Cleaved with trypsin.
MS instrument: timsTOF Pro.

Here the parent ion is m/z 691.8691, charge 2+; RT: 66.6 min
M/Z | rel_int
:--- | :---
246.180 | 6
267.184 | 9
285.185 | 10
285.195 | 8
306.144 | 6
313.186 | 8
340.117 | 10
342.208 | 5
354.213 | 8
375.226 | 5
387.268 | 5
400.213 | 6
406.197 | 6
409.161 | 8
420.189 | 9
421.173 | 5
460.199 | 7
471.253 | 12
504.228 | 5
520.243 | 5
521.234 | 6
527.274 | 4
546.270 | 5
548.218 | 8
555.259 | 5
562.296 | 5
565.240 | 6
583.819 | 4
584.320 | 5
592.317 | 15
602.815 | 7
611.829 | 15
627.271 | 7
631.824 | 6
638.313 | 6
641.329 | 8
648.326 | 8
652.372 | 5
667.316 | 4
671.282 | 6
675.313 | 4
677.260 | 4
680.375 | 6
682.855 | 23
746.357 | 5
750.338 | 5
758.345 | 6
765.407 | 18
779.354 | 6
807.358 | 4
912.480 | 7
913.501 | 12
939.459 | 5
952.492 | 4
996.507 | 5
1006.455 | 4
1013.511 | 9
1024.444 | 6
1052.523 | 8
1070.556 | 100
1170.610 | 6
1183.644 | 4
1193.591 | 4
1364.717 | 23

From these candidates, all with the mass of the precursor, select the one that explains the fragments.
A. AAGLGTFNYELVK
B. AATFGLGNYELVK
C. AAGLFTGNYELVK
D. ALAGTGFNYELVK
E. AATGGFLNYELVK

A. The matched b and y ions number 9 for A, 2 for B, 6 for C, 6 for D and 2 for E.

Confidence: near certain, 99%
Peak assignments: 246.180 y2 | 765.407 y6 | 912.480 y7 | 1013.511 y8 | 1070.556 y9 | 1183.644 y10 | 592.317 y10(2+) | 313.186 b4 | 471.253 b6 | 996.507 y8-NH3 | 1052.523 y9-H2O | 527.274 y9-NH3(2+) | 583.819 y10-NH3(2+) | 611.829 y11-H2O(2+) | 1006.455 b10-H2O | 682.855 precursor-H2O(2+) | 306.144 internal GTF | 406.197 internal YEL | 420.189 internal GTFN | 584.320 y10-NH3(2+) iso1